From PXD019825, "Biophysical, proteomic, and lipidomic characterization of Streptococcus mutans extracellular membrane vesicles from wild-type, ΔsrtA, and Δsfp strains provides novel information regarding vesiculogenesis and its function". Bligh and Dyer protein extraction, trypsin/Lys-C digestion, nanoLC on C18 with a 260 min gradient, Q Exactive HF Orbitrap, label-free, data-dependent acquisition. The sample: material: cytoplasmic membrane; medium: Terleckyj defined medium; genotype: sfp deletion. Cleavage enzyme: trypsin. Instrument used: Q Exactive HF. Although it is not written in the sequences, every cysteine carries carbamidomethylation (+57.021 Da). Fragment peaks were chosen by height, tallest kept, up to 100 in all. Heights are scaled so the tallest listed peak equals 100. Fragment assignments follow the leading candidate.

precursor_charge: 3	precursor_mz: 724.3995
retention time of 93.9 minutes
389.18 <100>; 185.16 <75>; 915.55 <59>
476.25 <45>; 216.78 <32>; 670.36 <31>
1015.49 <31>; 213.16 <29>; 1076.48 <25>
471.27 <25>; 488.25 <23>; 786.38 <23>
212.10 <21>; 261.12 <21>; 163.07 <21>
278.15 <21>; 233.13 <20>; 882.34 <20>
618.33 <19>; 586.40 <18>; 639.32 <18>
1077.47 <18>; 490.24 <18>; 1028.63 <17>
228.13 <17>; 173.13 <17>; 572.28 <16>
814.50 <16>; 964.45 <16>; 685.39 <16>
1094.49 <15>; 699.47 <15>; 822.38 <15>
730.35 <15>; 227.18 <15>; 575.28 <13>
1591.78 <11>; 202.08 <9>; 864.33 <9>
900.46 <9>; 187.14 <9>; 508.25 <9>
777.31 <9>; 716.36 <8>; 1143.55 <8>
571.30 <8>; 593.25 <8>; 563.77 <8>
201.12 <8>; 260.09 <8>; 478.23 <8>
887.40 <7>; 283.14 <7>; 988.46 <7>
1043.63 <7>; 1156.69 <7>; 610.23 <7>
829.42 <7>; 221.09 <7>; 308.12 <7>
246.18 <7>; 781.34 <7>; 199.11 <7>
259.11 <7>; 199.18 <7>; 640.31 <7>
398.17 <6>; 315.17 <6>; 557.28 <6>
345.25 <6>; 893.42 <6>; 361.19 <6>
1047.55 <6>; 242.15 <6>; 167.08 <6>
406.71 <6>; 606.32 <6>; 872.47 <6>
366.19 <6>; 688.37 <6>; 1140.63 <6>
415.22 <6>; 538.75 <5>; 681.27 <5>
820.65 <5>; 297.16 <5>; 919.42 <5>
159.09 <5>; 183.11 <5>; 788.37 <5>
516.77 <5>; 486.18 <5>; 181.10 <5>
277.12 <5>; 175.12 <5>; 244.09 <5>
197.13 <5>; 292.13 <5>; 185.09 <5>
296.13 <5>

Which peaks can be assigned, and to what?
* 246.18 = y2+ +VK
* 345.25 = y3+ +V
* 173.13 = y3++
* 586.40 = y5+ +LQ
* 699.47 = y6+ +L
* 814.50 = y7+ +D
* 915.55 = y8+ +T
* 1028.63 = y9+ +L
* 1156.69 = y10+ +Q
* 471.27 = b4+
* 618.33 = b5+ +F
* 829.42 = b7+ +PN
* 415.22 = b7++
* 900.46 = b8+ +A
* 1015.49 = b9+ +D
* 508.25 = b9++
* 1143.55 = b10+ +Q
* 572.28 = b10++
* 406.71 = b7-NH3++
* 563.77 = b10-NH3++
* 872.47 = a8+
* 283.14 = internal-PNA
* 398.17 = internal-PNAD

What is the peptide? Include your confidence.
KRADFPNADQLTDLLQVVK, very strong
Probable co-eluting peptide: YGSLTESLHHIGYMPSEAMFYPTMK (4+), giving b2+ 221.09, y2+ 278.15, b3+ 308.12, y4+ 476.25, y5+ 639.32, y6+ 786.38, y8+ 988.46